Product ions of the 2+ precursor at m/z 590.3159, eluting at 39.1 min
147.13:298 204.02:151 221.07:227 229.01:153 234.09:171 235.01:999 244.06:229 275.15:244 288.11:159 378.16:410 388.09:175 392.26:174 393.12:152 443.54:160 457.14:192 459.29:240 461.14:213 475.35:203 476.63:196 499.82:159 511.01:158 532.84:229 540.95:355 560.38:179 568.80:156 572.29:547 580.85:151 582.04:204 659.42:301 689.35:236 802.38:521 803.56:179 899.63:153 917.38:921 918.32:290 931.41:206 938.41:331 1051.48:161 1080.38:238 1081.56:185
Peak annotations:
147.13: y1
275.15: y2
461.14: y4
560.38: y5
689.35: y6
802.38: y7
917.38: y8
459.29: y8²⁺
1080.38: y9
540.95: y9²⁺
378.16: b3
235.01: a2
803.56: y7+i
918.32: y8+i
1081.56: y9+i
Top candidate: VYDLEVADKK (99%)
Modified residues: none
Formula: C53H86N12O18
Bonds covered: 8 of 9
From protein: Phosphoglycerate kinase (pgk, D6GSK8)
Organism: Filifactor alocis
Measured neutral mass: 1178.617 Da
Order not shown by the fragments: A7-D8

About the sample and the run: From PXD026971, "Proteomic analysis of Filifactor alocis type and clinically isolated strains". Source species: Filifactor alocis. The study compares the whole proteomes of a Filifactor alocis reference strain and nine clinical oral isolates by label-free quantification, in triplicate cultures per strain. Strains carrying the RTX toxin gene ftxA are compared with strains lacking it. Sample conditions: material: cells; medium: fastidious anaerobe agar; time: 3 days; extract: tryptic digest (PreOmics iST). Digestion of the proteins employed trypsin. Instrument: Orbitrap Fusion (fragmentation by HCD). Fragment tolerance: 0.5 m/z.